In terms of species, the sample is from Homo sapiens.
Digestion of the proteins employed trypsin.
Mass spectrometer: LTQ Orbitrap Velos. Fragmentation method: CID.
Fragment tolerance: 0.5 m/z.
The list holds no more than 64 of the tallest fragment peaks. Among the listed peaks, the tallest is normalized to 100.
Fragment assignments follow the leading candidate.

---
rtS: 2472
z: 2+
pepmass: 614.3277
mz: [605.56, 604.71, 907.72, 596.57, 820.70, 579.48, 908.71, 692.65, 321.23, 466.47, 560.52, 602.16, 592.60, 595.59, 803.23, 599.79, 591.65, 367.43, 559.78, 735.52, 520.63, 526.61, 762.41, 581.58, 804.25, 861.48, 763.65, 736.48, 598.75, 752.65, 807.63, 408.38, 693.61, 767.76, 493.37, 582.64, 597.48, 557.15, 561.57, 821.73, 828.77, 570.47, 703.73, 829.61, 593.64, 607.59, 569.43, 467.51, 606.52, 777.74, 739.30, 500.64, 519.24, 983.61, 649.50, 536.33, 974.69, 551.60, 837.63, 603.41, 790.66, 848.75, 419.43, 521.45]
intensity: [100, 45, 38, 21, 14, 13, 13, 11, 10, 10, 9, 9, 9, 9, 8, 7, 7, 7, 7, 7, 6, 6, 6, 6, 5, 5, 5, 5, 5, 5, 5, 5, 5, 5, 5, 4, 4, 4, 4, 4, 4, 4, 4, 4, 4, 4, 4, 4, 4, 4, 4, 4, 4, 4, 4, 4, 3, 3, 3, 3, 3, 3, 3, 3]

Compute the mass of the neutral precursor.
M = (m/z − 1.00728) × 2 = 1226.641 Da.

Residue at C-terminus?
That is lysine (K).

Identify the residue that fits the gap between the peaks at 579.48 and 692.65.
The distance between the peaks is 113.17, which fits the residue mass of leucine or isoleucine (L/I), 113.08.

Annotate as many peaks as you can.
367.43 → y3
466.47 → y4
579.48 → y5
692.65 → y6
820.70 → y8
907.72 → y9
321.23 → b2
536.33 → b5
649.50 → b6
762.41 → b7
861.48 → b8
974.69 → b9
605.56 → parent-H2O 2+
467.51 → y4 13C
693.61 → y6 13C
821.73 → y8 13C
908.71 → y9 13C

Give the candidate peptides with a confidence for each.
C(+57.02)C(+57.02)SGAIIVLTK(+6.02), 0.99

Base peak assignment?
m/z 605.56 represents parent-H2O 2+, namely the whole peptide after loss of water.